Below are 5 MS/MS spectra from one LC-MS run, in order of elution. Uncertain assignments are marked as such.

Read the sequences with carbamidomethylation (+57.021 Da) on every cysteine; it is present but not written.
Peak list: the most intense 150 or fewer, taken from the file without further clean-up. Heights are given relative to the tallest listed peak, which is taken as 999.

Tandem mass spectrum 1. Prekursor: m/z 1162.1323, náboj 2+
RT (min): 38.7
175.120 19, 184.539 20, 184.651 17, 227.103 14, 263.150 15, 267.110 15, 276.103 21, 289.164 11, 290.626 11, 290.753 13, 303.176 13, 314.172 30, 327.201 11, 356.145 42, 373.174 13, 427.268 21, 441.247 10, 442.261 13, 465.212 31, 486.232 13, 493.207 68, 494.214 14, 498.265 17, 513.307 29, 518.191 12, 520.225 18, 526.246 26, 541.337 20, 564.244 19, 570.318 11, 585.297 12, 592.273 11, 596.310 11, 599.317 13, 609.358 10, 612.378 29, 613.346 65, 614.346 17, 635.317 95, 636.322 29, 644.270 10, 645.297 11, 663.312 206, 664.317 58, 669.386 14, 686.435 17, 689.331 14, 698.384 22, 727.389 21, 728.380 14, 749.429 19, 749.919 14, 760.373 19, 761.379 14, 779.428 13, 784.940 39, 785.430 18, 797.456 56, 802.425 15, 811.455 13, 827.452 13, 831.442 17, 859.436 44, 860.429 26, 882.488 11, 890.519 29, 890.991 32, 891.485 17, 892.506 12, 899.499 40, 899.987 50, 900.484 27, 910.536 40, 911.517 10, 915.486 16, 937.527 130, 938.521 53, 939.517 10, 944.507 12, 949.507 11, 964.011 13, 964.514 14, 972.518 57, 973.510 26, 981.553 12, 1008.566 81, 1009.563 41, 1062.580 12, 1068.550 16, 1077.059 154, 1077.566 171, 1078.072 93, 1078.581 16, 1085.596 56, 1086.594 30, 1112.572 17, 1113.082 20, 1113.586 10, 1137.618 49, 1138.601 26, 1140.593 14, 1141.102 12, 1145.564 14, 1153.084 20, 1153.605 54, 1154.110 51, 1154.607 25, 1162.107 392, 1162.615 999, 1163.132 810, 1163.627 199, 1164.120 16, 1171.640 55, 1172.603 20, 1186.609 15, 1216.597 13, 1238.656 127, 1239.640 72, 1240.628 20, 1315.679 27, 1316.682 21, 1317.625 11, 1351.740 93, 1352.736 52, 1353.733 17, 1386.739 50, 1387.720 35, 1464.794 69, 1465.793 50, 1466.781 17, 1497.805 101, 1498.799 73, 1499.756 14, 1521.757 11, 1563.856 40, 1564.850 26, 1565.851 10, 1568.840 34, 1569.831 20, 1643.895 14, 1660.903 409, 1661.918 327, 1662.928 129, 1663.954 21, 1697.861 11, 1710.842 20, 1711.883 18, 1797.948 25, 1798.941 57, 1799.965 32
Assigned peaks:
y1 +R 175.120
y2 +N 289.164
y5 +PK[Formyl]A 613.346
y6 +N 727.389
y8 +PL 937.527
y9 +A 1008.566
y10 +E 1137.618
y11 +T 1238.656
y12 +L 1351.740
y13 +L 1464.794
y14 +V 1563.856
y16 2+ +HP 899.499
y17 2+ +E 964.011
y19 2+ +PE 1077.059
y20 2+ +A 1112.572
b5 526.246
b6 +H 663.312
b7 +P 760.373
b8 +V 859.436
b9 +L 972.518
b10 +L 1085.596
b12 +TE 1315.679
b13 +A 1386.739
y5-NH3 596.310
y15-NH3 1643.895
y16-NH3 2+ 890.991
y19-NH3 2+ 1068.550
b6-H2O 645.297
a6 635.317
a8 831.442
prec-NH3 2+ 1153.605
PE internal 227.103
EH internal 267.110
PEE internal 356.145
PEEH internal 493.207
PEEHPV internal 689.331
PEEH internal isotope 494.214
y5 isotope 614.346
a6 isotope 636.322
b6 isotope 664.317
b7 isotope 761.379
y16-NH3 2+ isotope 891.485
y17 2+ isotope 964.514
y9 isotope 1009.563
y19 2+ isotope 1077.566
y19 2+ 2nd isotope 1078.072
y19 2+ 3rd isotope 1078.581
b10 isotope 1086.594
y20 2+ isotope 1113.082
y20 2+ 2nd isotope 1113.586
prec-NH3 2+ isotope 1154.110
prec-NH3 2+ 2nd isotope 1154.607
b12 isotope 1316.682
y12 isotope 1352.736
y12 2nd isotope 1353.733
y13 isotope 1465.793
y14 isotope 1564.850
y14 2nd isotope 1565.851
Likeliest peptide: VAPEEHPVLLTEAPLNPK[Formyl]ANR
Probability correct: 90%
Alternatives: -
Formula: C103H167N29O32; Observed mass: 2322.250 Da

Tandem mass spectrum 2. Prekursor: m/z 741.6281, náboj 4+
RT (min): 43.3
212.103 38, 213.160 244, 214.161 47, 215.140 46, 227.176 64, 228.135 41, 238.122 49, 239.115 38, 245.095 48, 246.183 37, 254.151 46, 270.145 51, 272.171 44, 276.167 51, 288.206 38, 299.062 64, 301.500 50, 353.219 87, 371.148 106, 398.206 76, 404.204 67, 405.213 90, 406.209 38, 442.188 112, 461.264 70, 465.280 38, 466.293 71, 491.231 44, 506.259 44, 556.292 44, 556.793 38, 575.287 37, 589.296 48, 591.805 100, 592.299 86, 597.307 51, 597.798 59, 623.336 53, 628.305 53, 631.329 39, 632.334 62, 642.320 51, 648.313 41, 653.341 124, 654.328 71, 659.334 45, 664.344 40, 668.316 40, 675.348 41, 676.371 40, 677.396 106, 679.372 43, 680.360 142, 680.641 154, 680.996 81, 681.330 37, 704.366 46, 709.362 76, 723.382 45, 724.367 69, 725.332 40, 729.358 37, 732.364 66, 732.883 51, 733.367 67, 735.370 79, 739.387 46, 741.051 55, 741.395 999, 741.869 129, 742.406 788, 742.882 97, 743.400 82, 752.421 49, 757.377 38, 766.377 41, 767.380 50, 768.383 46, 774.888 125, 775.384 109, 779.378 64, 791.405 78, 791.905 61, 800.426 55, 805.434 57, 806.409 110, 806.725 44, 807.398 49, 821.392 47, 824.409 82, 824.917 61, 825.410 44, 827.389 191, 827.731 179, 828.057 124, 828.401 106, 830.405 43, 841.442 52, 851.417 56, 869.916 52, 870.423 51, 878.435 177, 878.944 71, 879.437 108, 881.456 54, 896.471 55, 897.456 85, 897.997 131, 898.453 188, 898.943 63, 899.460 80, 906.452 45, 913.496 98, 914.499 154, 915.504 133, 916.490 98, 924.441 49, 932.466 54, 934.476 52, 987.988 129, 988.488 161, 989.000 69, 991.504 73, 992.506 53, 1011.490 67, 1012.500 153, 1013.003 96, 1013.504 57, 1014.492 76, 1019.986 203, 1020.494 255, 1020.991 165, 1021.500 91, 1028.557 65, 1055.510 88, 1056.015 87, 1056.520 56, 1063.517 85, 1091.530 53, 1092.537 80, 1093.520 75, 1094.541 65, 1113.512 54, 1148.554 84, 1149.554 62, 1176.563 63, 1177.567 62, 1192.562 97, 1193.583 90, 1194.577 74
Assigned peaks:
y4 461.264
y7 +K[Methyl]YD 881.456
y12 2+ 709.362
y13 2+ +M 774.888
y14 2+ +V 824.409
y17 2+ +PM[Oxidation]F 1019.986
y18 2+ +A 1055.510
y20 2+ +AD 1148.554
y22 3+ +PS 827.389
b2 +VI 213.160
y13-NH3 2+ 766.377
y17-CH4SO 2+ 987.988
y17-NH3 2+ 1011.490
b5-H2O 466.293
prec 3+ 988.488
b2 isotope 214.161
y13 2+ isotope 775.384
y14 2+ isotope 824.917
y22 3+ isotope 827.731
y17 2+ isotope 1020.494
y17 2+ 2nd isotope 1020.991
y17 2+ 3rd isotope 1021.500
y18 2+ isotope 1056.015
y18 2+ 2nd isotope 1056.520
Likeliest peptide: VIISAPSADAPM[Oxidation]FVMGVNHEK[Methyl]YDNSLK
Probability correct: 15%
Alternatives: VIISAPSADAPM[Oxidation]FVMGVNHEKYD[Methyl]NSLK (prob. 5%); VIISAPSADAP[Oxidation]MFVMGVNHEK[Methyl]YDNSLK (prob. 5%); VIISAPSADAPM[Oxidation]FVMGVNHE[Methyl]KYDNSLK (prob. 5%)
Observed mass: 2962.483 Da

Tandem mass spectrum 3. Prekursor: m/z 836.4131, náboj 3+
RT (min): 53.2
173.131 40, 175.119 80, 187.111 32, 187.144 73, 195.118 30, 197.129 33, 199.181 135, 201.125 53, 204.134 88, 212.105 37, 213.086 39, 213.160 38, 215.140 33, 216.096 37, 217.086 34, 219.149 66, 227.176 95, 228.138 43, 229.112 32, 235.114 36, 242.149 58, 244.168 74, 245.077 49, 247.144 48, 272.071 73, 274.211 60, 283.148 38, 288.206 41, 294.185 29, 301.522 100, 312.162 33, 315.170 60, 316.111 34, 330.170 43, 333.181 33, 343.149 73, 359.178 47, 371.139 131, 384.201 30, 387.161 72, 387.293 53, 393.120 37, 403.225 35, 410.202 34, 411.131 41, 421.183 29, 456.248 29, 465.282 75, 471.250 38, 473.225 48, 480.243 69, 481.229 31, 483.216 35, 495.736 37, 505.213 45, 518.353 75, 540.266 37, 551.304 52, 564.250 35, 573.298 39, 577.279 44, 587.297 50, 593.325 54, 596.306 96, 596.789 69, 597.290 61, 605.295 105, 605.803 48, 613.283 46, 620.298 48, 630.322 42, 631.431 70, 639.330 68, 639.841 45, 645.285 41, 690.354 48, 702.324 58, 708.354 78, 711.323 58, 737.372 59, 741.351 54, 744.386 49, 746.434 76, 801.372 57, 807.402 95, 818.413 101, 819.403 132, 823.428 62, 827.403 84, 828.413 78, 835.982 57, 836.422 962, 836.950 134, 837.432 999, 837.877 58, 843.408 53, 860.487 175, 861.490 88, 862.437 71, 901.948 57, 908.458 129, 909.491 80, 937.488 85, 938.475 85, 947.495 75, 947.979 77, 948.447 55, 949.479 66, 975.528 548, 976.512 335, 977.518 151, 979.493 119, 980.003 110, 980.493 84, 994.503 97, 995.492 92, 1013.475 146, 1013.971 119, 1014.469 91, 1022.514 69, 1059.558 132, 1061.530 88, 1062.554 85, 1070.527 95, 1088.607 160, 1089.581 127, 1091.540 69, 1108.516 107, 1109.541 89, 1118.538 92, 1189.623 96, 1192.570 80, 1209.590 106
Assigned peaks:
y2 +GK 204.134
y3 +E 333.181
y4 +F 480.243
y5 +L 593.325
y6 +D 708.354
y8 +TV 908.458
y17 2+ 979.493
y19 2+ +DY 1118.538
b10 1062.554
y3-H2O 315.170
y6-H2O 690.354
y17-CH4SO 2+ 947.495
y19-H2O 2+ 1109.541
y21-H2O 2+ 1209.590
b8-H2O 801.372
y17 2+ isotope 980.003
Likeliest peptide: AAEDYGVIK[Methyl]TDM[Oxidation]FQTVDLFEGK
Probability correct: 30%
Alternatives: AAEDYGVIKTD[Methyl]M[Oxidation]FQTVDLFEGK (prob. 5%)
Observed mass: 2506.217 Da

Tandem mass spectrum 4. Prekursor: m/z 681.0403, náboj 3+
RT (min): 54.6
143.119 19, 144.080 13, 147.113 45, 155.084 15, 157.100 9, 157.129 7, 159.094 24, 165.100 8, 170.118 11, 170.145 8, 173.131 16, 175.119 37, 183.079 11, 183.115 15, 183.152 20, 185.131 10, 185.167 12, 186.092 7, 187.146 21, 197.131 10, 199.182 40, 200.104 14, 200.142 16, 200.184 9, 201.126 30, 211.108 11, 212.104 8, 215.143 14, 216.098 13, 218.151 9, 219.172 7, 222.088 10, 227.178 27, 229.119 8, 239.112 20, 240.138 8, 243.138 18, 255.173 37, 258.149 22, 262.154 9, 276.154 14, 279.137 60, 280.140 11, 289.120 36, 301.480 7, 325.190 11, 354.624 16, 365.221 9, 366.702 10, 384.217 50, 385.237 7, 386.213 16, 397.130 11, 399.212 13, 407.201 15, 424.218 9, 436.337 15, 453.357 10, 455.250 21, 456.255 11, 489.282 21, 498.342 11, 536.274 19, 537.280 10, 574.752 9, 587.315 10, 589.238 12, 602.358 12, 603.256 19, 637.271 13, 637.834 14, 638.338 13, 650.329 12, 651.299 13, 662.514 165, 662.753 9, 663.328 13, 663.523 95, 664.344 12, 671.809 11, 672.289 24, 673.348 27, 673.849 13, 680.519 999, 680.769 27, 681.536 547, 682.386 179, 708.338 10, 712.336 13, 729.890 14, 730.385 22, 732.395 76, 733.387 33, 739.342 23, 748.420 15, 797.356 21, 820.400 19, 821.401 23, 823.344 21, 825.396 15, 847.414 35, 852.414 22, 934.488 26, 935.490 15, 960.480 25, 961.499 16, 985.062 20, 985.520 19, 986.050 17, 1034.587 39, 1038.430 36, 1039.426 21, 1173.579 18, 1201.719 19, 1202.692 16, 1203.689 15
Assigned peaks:
y1 +R 175.119
y3 +SH 399.212
y4 +H 536.274
y6 +PV 732.395
y6 2+ 366.702
y7 +D 847.414
y7 2+ 424.218
y11 2+ 587.315
y12 2+ +T 637.834
y13 2+ +A 673.348
y14 2+ +I 729.890
b2 +[Formyl]-LL 255.173
b3 +E 384.217
b4 +A 455.250
y13-H2O 2+ 664.344
a2 227.178
TGG internal 216.098
b4 isotope 456.255
y4 isotope 537.280
y12 2+ isotope 638.338
y13 2+ isotope 673.849
Likeliest peptide: [Formyl]-LLEAQIATGGVIDPVHSHR
Probability correct: 85%
Alternatives: -
Formula: C89H145N27O28; Observed mass: 2040.099 Da

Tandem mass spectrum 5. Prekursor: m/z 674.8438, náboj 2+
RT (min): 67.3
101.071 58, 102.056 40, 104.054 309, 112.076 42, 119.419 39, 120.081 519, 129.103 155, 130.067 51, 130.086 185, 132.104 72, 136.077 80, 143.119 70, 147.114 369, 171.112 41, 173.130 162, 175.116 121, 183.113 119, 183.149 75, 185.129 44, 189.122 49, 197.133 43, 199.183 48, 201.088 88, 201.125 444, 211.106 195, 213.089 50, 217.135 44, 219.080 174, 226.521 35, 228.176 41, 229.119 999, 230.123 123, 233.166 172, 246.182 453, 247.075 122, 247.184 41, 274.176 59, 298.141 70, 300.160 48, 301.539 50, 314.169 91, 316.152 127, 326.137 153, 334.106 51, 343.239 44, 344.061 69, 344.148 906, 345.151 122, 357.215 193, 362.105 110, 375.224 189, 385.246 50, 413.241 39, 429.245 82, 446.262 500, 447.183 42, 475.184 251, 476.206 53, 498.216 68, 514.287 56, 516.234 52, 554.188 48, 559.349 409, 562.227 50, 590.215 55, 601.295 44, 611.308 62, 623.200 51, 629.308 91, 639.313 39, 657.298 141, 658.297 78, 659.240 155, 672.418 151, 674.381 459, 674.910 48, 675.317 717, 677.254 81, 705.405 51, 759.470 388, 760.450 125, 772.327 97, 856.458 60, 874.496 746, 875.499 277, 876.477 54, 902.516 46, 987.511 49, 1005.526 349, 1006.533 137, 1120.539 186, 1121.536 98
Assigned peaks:
y1 +K 147.114
y2 +V 246.182
y3 +E 375.224
y4 +A 446.262
y5 +I 559.349
y6 +I 672.418
y7 +S 759.470
y8 +D 874.496
y9 +M 1005.526
y10 +D 1120.539
b2 +[Formyl]-SL 229.119
b3 +D 344.148
b4 +M 475.184
b5 +D 590.215
b6 +S 677.254
y1-H2O 129.103
y1-NH3 130.086
y3-H2O 357.215
y9-H2O 987.511
b2-H2O 211.106
b3-H2O 326.137
b6-H2O 659.240
b7-H2O 772.327
a2 201.125
a3 316.152
IA internal 185.129
AE internal 201.088
DM-CO internal 219.080
DM internal 247.075
IAE internal 314.169
MDS internal 334.106
DMD internal 362.105
SIIA internal 385.246
IAEV internal 413.241
imm E 102.056
imm M 104.054
b2 isotope 230.123
y2 isotope 247.184
b3 isotope 345.151
y8 isotope 875.499
y9 isotope 1006.533
y10 isotope 1121.536
Likeliest peptide: [Formyl]-SLDMDSIIAEVK
Probability correct: 90%
Alternatives: -
Formula: C57H97N13O22S; Observed mass: 1347.673 Da

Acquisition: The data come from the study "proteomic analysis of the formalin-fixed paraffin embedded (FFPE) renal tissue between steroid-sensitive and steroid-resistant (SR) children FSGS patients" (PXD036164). The biological source of the sample is Homo sapiens. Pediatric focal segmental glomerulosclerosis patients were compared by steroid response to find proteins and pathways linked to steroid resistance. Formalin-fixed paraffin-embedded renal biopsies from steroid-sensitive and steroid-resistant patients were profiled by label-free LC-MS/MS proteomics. Protein cleavage by trypsin. Instrument = Q Exactive HF; fragmentation = HCD.